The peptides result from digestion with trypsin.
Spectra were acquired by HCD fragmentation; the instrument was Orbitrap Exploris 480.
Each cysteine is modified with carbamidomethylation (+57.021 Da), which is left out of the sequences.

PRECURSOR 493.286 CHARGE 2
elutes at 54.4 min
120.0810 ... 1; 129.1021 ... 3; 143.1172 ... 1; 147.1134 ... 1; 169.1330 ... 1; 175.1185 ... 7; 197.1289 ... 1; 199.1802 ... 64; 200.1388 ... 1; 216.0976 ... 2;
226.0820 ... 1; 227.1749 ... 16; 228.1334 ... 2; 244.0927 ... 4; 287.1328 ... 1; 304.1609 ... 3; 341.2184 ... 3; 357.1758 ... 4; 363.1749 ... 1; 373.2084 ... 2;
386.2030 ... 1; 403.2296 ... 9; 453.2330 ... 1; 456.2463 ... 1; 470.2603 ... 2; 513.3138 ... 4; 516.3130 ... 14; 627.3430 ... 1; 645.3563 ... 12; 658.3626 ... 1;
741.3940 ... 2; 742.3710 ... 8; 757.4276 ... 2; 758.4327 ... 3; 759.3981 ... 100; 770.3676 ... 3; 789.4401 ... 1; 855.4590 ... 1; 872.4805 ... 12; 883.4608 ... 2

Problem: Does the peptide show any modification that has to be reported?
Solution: No.

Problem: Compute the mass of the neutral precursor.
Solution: Neutral mass: 984.557 Da; formula: (m/z − 1.00728) × 2.

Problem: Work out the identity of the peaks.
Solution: 175.1185 = y1 +R | 304.1609 = y2 +E | 403.2296 = y3 +V | 516.3130 = y4 +I | 645.3563 = y5 +E | 759.3981 = y6 +N | 872.4805 = y7 +I | 227.1749 = b2 +LI | 341.2184 = b3 +N | 470.2603 = b4 +E | 287.1328 = y2-NH3 | 386.2030 = y3-NH3 | 627.3430 = y5-H2O | 741.3940 = y6-H2O | 742.3710 = y6-NH3 | 855.4590 = y7-NH3 | 453.2330 = b4-NH3 | 199.1802 = a2 | 200.1388 = int. IN-CO | 216.0976 = int. NE-CO | 226.0820 = int. NE-H2O | 228.1334 = int. IN | 244.0927 = int. NE | 357.1758 = int. INE | 456.2463 = int. NEIV

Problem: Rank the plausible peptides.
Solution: {"LINEIVER": 0.99}

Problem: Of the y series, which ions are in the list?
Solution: y1, y2, y3, y4, y5, y6 and y7.

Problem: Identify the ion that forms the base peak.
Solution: The peak at m/z 759.3981 is assigned to y6, which represents the last 6 residues (NEIVER), charge 1+.

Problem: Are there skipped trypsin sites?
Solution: No.

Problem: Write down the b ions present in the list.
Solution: b2, b3 and b4.